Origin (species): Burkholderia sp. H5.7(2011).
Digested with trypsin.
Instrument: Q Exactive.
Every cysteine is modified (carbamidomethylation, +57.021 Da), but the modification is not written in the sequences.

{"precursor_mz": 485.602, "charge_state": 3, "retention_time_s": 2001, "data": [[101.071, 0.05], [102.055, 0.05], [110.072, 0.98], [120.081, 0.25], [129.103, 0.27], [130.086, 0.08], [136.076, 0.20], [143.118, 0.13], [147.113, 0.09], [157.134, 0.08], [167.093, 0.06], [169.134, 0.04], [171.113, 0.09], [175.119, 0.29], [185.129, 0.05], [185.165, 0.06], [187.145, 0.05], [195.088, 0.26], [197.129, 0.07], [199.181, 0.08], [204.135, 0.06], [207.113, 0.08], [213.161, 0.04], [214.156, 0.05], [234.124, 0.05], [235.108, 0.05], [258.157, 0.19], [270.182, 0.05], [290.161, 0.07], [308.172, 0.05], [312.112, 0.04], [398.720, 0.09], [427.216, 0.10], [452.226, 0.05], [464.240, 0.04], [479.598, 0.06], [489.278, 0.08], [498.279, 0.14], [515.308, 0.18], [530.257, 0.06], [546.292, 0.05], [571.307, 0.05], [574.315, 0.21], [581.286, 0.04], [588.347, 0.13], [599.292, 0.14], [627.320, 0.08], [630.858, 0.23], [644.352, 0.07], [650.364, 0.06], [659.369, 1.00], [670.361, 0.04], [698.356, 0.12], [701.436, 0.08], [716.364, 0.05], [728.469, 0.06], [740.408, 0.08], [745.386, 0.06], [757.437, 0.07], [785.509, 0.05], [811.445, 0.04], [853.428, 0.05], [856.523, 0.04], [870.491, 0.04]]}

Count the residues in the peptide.
It contains 13 residues.

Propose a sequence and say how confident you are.
HGIGSFVLEPSRR
Conf.: very high

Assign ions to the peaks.
175.119  y1
515.308  y4
258.157  y4 2+
644.352  y5
757.437  y6
574.315  y10 2+
630.858  y11 2+
659.369  y12 2+
195.088  b2
308.172  b3
452.226  b5
599.292  b6
698.356  b7
811.445  b8
498.279  y4-NH3
627.320  y5-NH3
740.408  y6-NH3
650.364  y12-H2O 2+
290.161  b3-H2O
581.286  b6-H2O
167.093  a2
479.598  p-H2O 3+
143.118  int GI-CO
171.113  int GI
185.165  int VL-CO
207.113  int SF-CO
213.161  int VL
235.108  int SF
102.055  imm. E
110.072  imm. H
120.081  imm. F

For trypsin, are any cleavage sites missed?
1 found, after R12.

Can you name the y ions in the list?
y1, y4, y5, y6, y10, y11 and y12.